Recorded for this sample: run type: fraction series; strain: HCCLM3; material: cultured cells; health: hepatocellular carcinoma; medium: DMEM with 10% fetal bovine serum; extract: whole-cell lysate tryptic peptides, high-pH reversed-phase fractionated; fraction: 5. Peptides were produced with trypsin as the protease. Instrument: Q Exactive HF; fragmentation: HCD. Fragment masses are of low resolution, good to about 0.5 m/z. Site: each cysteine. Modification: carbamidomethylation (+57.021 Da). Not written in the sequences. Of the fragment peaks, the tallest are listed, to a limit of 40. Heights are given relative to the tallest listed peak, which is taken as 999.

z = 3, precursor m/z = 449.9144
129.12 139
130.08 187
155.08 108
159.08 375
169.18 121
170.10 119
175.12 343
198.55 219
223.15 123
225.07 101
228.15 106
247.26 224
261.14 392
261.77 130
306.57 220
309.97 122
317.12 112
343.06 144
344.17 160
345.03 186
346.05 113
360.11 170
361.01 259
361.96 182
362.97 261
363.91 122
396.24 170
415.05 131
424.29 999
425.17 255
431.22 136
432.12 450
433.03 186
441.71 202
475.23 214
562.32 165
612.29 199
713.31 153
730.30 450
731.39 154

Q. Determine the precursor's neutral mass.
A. 1346.721 Da, from (m/z − 1.00728) × 3.

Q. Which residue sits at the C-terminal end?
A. Arginine [R].

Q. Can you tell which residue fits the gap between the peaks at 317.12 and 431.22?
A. A gap of 114.10 fits asparagine (N), residue mass 114.04.

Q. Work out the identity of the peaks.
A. y3^2 159.08; y1 175.12; b2 228.15; b5^2 261.14; b6^2 309.97; y3 317.12; b4 424.29; b4 13C 425.17; y4 431.22; y5 562.32; y7 730.30; y7 13C 731.39

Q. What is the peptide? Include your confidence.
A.
1) ARPVPPPAMNAAR (prob. 99%)

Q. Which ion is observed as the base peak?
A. m/z 424.29 is labelled b4, which refers to the first 4 residues (ARPV), charge 1+.

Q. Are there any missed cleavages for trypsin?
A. Missed cleavages: none.

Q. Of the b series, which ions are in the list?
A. b2, b4, b5 and b6.

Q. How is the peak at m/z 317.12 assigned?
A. The ion y3 gives the peak at m/z 317.12; it corresponds to the last 3 residues (AAR), charge 1+.